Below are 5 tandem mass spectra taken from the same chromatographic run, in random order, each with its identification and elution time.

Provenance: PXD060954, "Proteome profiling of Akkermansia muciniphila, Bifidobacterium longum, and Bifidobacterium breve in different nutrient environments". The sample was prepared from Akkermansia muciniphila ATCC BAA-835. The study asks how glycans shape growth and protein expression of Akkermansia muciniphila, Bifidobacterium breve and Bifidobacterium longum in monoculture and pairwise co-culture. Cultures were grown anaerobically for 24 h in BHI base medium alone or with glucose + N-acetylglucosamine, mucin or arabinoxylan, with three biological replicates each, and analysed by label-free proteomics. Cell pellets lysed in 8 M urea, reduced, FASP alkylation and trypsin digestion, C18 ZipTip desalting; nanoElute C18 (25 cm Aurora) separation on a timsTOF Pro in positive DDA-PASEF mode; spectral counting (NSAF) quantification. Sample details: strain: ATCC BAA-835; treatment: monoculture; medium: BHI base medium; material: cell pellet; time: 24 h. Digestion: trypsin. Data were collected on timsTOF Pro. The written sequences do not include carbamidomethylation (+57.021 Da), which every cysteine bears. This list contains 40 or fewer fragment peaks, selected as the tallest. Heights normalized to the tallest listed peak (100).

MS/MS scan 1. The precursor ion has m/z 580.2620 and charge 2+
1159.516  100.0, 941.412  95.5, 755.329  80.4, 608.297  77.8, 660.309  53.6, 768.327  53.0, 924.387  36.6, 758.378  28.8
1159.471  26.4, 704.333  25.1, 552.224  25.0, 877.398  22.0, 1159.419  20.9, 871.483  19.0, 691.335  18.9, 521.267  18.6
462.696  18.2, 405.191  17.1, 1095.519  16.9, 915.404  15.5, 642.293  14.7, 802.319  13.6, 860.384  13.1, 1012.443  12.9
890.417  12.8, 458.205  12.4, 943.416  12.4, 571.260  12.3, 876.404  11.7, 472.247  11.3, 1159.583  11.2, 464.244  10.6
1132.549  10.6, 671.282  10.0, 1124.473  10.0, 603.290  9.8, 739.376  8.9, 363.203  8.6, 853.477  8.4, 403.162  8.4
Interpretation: FAWM[Oxidation]SGTTSR
Reliability: 0.99
Competing matches: nothing close
Fragment annotation: {"p": 1159.516, "y8": 941.412, "y7": 755.329, "y6": 608.297, "y8-NH3": 924.387, "b4": 552.224, "y7-CH4SO": 691.335, "y5": 521.267, "y8-NH3++": 462.696, "b3": 405.191, "y9": 1012.443, "p-H2O++": 571.260, "y4": 464.244, "y3": 363.203}
RT: 13.3 min

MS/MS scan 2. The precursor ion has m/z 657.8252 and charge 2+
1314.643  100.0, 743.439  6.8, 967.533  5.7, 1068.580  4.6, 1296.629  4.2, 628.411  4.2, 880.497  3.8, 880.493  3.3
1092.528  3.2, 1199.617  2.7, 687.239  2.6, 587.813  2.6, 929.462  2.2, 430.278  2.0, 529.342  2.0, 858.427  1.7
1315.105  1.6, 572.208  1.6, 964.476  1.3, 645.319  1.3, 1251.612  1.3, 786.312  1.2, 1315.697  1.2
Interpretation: DMTSHDVVAIAR
Reliability: 0.99
Competing matches: nothing close
Fragment annotation: {"p": 1314.643, "y7": 743.439, "y9": 967.533, "y10": 1068.580, "y6": 628.411, "y8": 880.497, "y11": 1199.617, "b6": 687.239, "y4": 430.278, "y5": 529.342, "b5": 572.208, "b7": 786.312}
RT: 13.1 min

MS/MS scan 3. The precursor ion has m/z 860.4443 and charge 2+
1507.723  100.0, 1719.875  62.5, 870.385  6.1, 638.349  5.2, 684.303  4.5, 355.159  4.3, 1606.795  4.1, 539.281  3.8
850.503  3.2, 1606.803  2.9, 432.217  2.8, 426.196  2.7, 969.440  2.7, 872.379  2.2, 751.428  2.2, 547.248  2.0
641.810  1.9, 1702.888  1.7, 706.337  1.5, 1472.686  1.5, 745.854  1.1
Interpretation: LVPQEALVWHDGAER
Reliability: 0.99
Competing matches: nothing close
Fragment annotation: {"y13": 1507.723, "p": 1719.875, "y7": 870.385, "b6": 638.349, "y6": 684.303, "internal PQE": 355.159, "y14": 1606.795, "internal PQEAL": 539.281, "b8": 850.503, "y4": 432.217, "internal PQEA": 426.196, "y8": 969.440, "b7": 751.428, "y5": 547.248, "y11++": 641.810, "y13-NH3++": 745.854}
RT: 16.6 min

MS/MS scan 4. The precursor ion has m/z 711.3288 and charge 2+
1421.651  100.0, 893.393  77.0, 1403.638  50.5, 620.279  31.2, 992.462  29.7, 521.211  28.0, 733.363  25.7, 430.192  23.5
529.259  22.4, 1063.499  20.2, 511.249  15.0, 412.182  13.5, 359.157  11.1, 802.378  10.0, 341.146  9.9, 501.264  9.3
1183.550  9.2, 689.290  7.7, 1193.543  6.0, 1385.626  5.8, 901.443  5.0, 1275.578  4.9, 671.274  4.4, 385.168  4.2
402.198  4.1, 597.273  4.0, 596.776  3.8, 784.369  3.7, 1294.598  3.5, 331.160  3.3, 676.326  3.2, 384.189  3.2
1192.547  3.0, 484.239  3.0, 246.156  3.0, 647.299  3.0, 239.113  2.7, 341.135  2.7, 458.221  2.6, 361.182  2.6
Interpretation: AGTEAVCLVCDAR
Reliability: 0.99
Competing matches: nothing close
Fragment annotation: {"p": 1421.651, "y7": 893.393, "y5": 620.279, "y8": 992.462, "y4": 521.211, "y6": 733.363, "b5": 430.192, "b6": 529.259, "y9": 1063.499, "b6-H2O": 511.249, "b5-H2O": 412.182, "b4": 359.157, "b8": 802.378, "b4-H2O": 341.146, "a6": 501.264, "b7": 689.290, "b9": 901.443, "y11-H2O": 1275.578, "b7-H2O": 671.274, "a5": 402.198, "y10++ iso1": 597.273, "y10++": 596.776, "b8-H2O": 784.369, "a4": 331.160, "y10": 1192.547, "y2": 246.156, "y11++": 647.299, "y3": 361.182}
RT: 14.3 min

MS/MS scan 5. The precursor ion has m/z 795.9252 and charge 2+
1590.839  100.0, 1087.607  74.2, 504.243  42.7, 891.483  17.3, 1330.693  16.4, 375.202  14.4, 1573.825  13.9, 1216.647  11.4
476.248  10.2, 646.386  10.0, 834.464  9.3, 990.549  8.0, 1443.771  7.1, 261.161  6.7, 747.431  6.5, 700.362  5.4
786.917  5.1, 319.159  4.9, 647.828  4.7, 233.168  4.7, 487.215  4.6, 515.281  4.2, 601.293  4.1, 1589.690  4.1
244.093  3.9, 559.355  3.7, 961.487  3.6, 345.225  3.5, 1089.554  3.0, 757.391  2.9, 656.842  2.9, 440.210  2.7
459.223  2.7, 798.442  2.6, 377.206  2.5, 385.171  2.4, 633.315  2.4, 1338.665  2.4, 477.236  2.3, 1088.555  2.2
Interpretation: FLNEPVGSTSTLVAR
Reliability: 0.99
Competing matches: nothing close
Fragment annotation: {"p": 1590.839, "y11": 1087.607, "b4": 504.243, "y9": 891.483, "y13": 1330.693, "b3": 375.202, "y12": 1216.647, "a4": 476.248, "y6": 646.386, "y8": 834.464, "y10": 990.549, "y14": 1443.771, "b2": 261.161, "y7": 747.431, "b6": 700.362, "p-H2O++": 786.917, "a2": 233.168, "b4-NH3": 487.215, "b5": 601.293, "internal NE": 244.093, "y5": 559.355, "y3": 345.225, "b7": 757.391, "y13-H2O++": 656.842, "internal NEPV": 440.210}
RT: 17.0 min